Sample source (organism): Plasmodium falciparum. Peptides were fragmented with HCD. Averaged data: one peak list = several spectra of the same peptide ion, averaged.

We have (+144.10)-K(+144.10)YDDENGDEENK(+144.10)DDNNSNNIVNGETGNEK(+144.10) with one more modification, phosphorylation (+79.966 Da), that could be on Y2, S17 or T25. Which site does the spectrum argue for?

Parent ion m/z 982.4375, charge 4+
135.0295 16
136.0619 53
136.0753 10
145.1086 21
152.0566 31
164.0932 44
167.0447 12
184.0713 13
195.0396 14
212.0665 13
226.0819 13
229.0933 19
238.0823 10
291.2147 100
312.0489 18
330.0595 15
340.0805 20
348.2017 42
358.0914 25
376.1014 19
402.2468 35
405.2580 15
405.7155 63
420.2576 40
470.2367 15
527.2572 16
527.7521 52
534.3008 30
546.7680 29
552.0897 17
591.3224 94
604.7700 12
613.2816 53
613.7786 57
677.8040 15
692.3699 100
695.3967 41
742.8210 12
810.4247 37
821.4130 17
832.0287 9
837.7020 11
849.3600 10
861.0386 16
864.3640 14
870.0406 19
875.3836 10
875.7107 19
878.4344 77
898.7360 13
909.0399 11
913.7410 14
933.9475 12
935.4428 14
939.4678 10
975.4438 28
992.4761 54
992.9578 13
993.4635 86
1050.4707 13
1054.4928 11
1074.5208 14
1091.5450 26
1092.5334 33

y5 at 692.3699, y7 at 878.4344 and y8 at 992.4761 can be explained by S17 but not by T25. Take b3^2+ at 348.2017, b4^2+ at 405.7155 and b8^2+ at 613.2816: this evidence fits S17 and not Y2. The site of modification is S17; the peptide is (+144.10)-K(+144.10)YDDENGDEENK(+144.10)DDNNS(+79.97)NNIVNGETGNEK(+144.10).

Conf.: 0.99
Fragment ions: y1 = 291.2147, y2 = 420.2576, y3 = 534.3008, y4 = 591.3224, y5 = 692.3699, y6 = 821.4130, y7 = 878.4344, y8 = 992.4761, y9 = 1091.5450, b3 = 695.3967, b3^2+ = 348.2017, b4 = 810.4247, b4^2+ = 405.7155, b5 = 939.4678, b5^2+ = 470.2367, b6^2+ = 527.2572, b8^2+ = 613.2816, b9^2+ = 677.8040, b12^2+ = 935.4428, b13^2+ = 992.9578, b14^2+ = 1050.4707, y2-H2O = 402.2468, y8-NH3 = 975.4438, y9-NH3 = 1074.5208, b7-H2O^2+ = 546.7680, b8-NH3^2+ = 604.7700, int NN = 229.0933, imm Y = 136.0753, intact tag = 145.1086, b8^2+ isotope = 613.7786, y9 isotope = 1092.5334